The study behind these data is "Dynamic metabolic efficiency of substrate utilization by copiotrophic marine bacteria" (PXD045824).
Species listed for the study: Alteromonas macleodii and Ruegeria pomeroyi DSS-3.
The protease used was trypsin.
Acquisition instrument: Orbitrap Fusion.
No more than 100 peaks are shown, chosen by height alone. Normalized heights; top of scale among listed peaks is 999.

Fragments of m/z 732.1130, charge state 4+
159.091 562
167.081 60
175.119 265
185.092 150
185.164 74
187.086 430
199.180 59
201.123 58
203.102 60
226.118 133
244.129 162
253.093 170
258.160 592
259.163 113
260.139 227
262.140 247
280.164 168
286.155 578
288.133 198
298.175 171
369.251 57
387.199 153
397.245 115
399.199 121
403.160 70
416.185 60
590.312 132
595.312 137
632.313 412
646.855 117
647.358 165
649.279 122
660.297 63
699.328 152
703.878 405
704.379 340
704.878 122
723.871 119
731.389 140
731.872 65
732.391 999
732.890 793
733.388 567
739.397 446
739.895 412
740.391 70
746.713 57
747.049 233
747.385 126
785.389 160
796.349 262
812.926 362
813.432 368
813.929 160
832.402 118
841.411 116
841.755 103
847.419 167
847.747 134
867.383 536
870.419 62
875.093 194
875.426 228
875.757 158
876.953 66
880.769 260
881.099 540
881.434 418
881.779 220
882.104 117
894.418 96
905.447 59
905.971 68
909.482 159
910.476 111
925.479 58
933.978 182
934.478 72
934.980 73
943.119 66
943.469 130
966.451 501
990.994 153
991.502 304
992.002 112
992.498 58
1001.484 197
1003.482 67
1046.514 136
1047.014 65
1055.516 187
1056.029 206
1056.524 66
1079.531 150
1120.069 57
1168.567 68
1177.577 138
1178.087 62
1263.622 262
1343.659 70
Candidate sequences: {"VWTWDKENGGQFANINRPIAGATHDK": "99%"}
Molecular formula: C130H193N39O39; Precursor error: -3.0 ppm; Explained intensity: 44%; Cleavages seen: 16 of 25; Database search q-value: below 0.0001; Protein's organism: Ruegeria pomeroyi; Order not fixed by the main ion series: V1-W2, W4-D5, N16-R17, P18-I19, A20-T23, D25-K26
Ion assignments: [(159.091, "imm. W"), (244.129, "y2-H2O"), (258.160, "a2"), (259.163, "a2 M+1"), (262.140, "y2"), (286.155, "b2"), (387.199, "b3"), (399.199, "y3"), (403.160, "internal-TWD"), (590.312, "y11 2+"), (646.855, "y12 2+"), (647.358, "y12 2+ M+1"), (699.328, "y7"), (703.878, "y13 2+"), (704.379, "y13 2+ M+1"), (704.878, "y13 2+ M+2"), (739.397, "y14 2+"), (739.895, "y14 2+ M+1"), (740.391, "y14 2+ M+2"), (746.713, "y21 3+"), (812.926, "y15 2+"), (813.432, "y15 2+ M+1"), (813.929, "y15 2+ M+2"), (876.953, "y16 2+"), (880.769, "y24 3+"), (881.099, "y24 3+ M+1"), (881.434, "y24 3+ M+2"), (909.482, "y9"), (925.479, "y18-NH3 2+"), (933.978, "y18 2+"), (934.478, "y18 2+ M+1"), (934.980, "y18 2+ M+2"), (990.994, "y19 2+"), (991.502, "y19 2+ M+1"), (992.002, "y19 2+ M+2"), (992.498, "y19 2+ M+3"), (1046.514, "y20-H2O 2+"), (1047.014, "y20-H2O 2+ M+1"), (1055.516, "y20 2+"), (1168.567, "y22-NH3 2+")]